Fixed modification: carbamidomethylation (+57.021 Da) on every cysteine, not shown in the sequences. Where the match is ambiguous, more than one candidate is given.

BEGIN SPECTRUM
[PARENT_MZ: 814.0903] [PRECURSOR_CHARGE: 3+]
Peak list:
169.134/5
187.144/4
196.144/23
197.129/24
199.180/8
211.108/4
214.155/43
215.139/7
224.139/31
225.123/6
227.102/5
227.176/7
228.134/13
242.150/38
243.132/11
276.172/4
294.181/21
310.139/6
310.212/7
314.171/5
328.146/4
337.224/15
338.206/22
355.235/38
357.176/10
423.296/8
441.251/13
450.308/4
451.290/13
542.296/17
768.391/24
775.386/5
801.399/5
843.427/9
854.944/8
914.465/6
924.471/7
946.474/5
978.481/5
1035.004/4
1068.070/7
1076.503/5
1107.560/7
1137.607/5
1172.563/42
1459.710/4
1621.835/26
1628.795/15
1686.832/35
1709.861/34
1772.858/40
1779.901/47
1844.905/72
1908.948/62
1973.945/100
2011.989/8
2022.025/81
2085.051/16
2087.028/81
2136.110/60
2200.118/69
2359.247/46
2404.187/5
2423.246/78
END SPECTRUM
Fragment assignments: 294.18 -> y2, 441.25 -> y3, 542.30 -> y4, 768.39 -> y6, 1172.56 -> y10, 843.43 -> y14^2, 1772.86 -> y15, 242.15 -> b2, 355.24 -> b3, 276.17 -> y2-H2O, 1621.84 -> y14-CH4SO, 1779.90 -> y16-CH4SO, 1908.95 -> y17-CH4SO, 2022.03 -> y18-CH4SO, 1035.00 -> y18-NH3^2, 224.14 -> b2-H2O, 225.12 -> b2-NH3, 337.22 -> b3-H2O, 338.21 -> b3-NH3, 450.31 -> b4-H2O, 451.29 -> b4-NH3, 1137.61 -> b10-H2O, 214.16 -> a2, 314.17 -> int(IEA)
Possible sequences:
* QLIIEASPM[Oxidation]RLPGYSPETFFK | probable
Formula: C113H174N26O32S | Precursor error: -0.7 ppm | Intensity explained: 42% | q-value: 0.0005 | Source protein: Vitellogenin (NEMVEDRAFT_v1g205229, A7S177) | Protein positions: 1163-1183 | Order taken from the database: Q1-L2, I4-A6, P8-L11, P12-S15, P16-E17, F20-K21

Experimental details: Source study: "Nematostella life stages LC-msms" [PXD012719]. organism=Nematostella vectensis. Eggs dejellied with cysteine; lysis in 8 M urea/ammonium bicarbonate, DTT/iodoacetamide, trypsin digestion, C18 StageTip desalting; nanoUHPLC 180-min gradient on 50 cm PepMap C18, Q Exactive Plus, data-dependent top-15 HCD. Digestion protease: trypsin. Charge deconvolution was applied to those fragments whose charge was readable.